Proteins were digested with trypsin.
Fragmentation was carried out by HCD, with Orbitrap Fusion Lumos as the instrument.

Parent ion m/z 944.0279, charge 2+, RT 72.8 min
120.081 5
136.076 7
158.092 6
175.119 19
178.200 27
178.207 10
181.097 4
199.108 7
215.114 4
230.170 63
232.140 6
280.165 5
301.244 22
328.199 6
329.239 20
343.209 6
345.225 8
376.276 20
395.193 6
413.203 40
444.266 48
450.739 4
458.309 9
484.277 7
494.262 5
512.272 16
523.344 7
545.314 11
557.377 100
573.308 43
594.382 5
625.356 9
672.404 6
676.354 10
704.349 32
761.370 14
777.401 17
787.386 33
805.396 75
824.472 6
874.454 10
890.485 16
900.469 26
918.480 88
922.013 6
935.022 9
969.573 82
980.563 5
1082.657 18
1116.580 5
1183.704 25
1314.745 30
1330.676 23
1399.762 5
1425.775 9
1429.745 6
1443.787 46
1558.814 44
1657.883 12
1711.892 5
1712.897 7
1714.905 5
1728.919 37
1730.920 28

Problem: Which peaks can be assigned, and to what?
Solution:
175.119,y1
232.140,y2
345.225,y3
458.309,y4
557.377,y5
672.404,y6
969.573,y9
1082.657,y10
1183.704,y11
1314.745,y12
1443.787,y13
1558.814,y14
329.239,b1
444.266,b2
573.308,b3
704.349,b4
805.396,b5
918.480,b6
1116.580,b8
1330.676,b10
1429.745,b11
158.092,y1-NH3
215.114,y2-NH3
328.199,y3-NH3
1425.775,y13-H2O
787.386,b5-H2O
900.469,b6-H2O
301.244,a1
545.314,a3
676.354,a4
777.401,a5
890.485,a6
935.022,parent-H2O++
181.097,internal PT-H2O
199.108,internal PT
413.203,internal PTVD
512.272,internal PTVDV
625.356,internal PTVDVI
230.170,whole tag

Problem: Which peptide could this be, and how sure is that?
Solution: [TMT6plex]-VDEMTIPTVDVILGR
P(correct): 99%

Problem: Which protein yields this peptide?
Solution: Alcohol dehydrogenase 4 (Class II), pi polypeptide (Adh4, Q496S1), residues 301 to 315.

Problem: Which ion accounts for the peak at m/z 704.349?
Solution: The m/z 704.349 peak is b4, meaning the first 4 residues (VDEM), charge 1+.

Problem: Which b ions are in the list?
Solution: b1, b2, b3, b4, b5, b6, b8, b10 and b11.

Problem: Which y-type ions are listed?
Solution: y1, y2, y3, y4, y5, y6, y9, y10, y11, y12, y13 and y14.